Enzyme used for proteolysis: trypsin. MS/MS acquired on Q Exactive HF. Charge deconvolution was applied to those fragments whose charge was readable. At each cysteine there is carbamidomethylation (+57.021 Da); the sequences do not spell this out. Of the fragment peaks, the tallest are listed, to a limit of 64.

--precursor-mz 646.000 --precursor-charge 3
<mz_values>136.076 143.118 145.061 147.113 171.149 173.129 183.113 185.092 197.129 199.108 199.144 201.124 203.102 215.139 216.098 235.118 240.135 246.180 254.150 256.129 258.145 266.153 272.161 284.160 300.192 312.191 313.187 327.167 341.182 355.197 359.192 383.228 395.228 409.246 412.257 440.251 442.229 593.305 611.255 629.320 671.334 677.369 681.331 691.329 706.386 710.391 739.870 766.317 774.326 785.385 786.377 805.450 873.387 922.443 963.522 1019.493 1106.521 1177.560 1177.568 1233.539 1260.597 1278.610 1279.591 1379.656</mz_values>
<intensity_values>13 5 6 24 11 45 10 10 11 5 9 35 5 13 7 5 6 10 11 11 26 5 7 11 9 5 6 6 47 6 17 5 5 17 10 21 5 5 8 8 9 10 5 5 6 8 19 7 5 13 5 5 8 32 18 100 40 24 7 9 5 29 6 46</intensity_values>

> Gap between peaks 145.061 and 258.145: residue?
The residue mass of leucine or isoleucine (L/I) is 113.084, which matches the gap of 113.084.

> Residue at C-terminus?
K, that is, lysine.

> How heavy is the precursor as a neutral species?
Taking the proton mass 1.00728 off the m/z and then multiplying by 3 gives 1934.978 Da.

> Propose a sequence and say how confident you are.
SGLTVVTTASPHNFDYVK
ID confidence: 0.99

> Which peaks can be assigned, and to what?
1019.493 [y8]; 341.182 [b4-H2O]; 1379.656 [y12]; 173.129 [TV-CO internal]; 1106.521 [y9]; 201.124 [TV internal]; 922.443 [y7]; 1278.610 [y11]; 258.145 [b3]; 1177.560 [y10]; 147.113 [y1]; 440.251 [b5-H2O]; 739.870 [y13(2+)]; 359.192 [b4]; 409.246 [y3]; 215.139 [LT internal]; 785.385 [y6]; 136.076 [imm. Y]; 171.149 [VV-CO internal]; 256.129 [ASP internal]; 254.150 [GLT-H2O internal]; 197.129 [LT-H2O internal]; 185.092 [SP internal]; 183.113 [TV-H2O internal]; 246.180 [y2]; 300.192 [TVV internal]; 671.334 [y5]; 199.144 [VV internal]; 611.255 [PHNFD internal]; 272.161 [GLT internal]; 327.167 [y5-H2O(2+)]; 240.135 [b3-H2O]; 145.061 [b2]; 235.118 [PH internal]; 1260.597 [y11-H2O]; 681.331 [y12-H2O(2+)]; 203.102 [TT internal]; 774.326 [PHNFDY internal]

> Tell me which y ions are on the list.
y1, y2, y3, y5, y6, y7, y8, y9, y10, y11, y12 and y13.

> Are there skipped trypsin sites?
There are none.